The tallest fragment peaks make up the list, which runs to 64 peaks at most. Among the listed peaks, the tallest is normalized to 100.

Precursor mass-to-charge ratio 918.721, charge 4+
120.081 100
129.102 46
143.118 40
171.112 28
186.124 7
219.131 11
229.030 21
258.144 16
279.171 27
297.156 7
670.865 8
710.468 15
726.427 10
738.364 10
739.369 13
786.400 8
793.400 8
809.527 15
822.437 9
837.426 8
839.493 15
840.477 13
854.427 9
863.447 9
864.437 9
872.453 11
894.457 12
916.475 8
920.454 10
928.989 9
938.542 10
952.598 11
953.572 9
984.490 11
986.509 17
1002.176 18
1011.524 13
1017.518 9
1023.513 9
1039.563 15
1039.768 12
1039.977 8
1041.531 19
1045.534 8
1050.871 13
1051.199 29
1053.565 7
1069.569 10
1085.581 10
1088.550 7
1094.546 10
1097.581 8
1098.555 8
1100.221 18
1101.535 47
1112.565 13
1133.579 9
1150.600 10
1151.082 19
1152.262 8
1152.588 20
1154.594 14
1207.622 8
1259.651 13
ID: KLQLNIVEM(ox)KDENATLDGGDVLFTGREFFVGLS, fairly confident
Mods: oxidation on M9 | Elemental formula: C163H259N41O53S | Theoretical neutral mass: 3670.8553 Da | Backbone bonds with an ion: 14 of 32 | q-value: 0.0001 | Taxon: Homo sapiens | Observed mass: 3670.855 Da
Peak identities:
ion	m/z
imm(F)	120.08
y(2)	219.13
y(3)-H2O	258.14
b(6)	710.47
b(13)++	786.40
b(7)	809.53
y(15)++	822.44
b(15)-H2O++	863.45
b(15)++	872.45
b(16)++	928.99
b(17)++	986.51
y(9)	1011.52
b(28)+++	1050.87
b(28)+++ M+1	1051.20
b(9)	1085.58
y(10)-H2O	1094.55
y(30)+++	1101.54
y(10)	1112.57
y(11)	1259.65

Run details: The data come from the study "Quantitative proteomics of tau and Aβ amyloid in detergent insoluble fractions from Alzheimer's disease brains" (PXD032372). In terms of species, the sample is from Homo sapiens. Experimental condition: material: frontal cortex; clinical group: Alzheimer's disease. The proteins had been digested by Lys-N. Acquisition details: instrument Orbitrap Eclipse, fragmentation HCD.